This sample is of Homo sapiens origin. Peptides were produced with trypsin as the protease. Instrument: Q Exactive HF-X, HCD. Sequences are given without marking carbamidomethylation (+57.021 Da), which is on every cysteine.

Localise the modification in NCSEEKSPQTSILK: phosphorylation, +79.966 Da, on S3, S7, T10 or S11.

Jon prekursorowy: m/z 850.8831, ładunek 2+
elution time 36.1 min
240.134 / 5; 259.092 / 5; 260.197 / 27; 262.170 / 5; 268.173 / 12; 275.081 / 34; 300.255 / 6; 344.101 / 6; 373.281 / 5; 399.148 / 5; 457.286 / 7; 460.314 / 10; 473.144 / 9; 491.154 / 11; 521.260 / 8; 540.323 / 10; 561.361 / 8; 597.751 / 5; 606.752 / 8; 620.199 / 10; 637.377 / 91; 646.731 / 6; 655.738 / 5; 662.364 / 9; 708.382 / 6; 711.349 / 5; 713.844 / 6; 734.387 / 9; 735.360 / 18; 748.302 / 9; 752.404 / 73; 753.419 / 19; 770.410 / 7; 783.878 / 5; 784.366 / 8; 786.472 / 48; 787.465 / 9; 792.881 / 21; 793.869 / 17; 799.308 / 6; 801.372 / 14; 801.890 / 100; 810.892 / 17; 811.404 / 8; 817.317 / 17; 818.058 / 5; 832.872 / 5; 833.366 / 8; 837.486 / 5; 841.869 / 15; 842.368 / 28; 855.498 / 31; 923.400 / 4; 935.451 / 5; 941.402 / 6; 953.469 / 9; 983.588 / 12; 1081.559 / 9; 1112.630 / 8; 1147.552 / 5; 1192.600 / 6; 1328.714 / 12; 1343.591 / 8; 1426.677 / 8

What is seen for y5+ at 561.361 and y7+ at 786.472 fits S7 and does not fit T10. S7 accounts for b4+ at 491.154, b5+ at 620.199 and y8+ at 953.469, which S3 cannot do. Compatible with y4+ at 460.314, y5+ at 561.361 and y7+ at 786.472: S7. Not compatible: S11. The modification is located at S7, i.e. NCSEEKS(+79.97)PQTSILK.

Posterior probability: 99%
Explained peaks: 801.890 = precursor-H3PO4++, 786.472 = y7+, 275.081 = b2+, 855.498 = y8-H3PO4+, 842.368 = precursor-NH3++, 260.197 = y2+, 817.317 = b7-H3PO4+, 841.869 = precursor-H2O++, 1328.714 = y12-H3PO4+, 983.588 = y9-H3PO4+, 491.154 = b4+, 460.314 = y4+, 620.199 = b5+, 473.144 = b4-H2O+, 953.469 = y8+, 1081.559 = y9+, 1112.630 = y10-H3PO4+, 1426.677 = y12+, 1343.591 = b12-H3PO4+, 561.361 = y5+, 344.101 = b3-H2O+, 1192.600 = y10-H2O+, 713.844 = y12++, 655.738 = b11-H2O++, 373.281 = y3+, 259.092 = int EE, 935.451 = y8-H2O+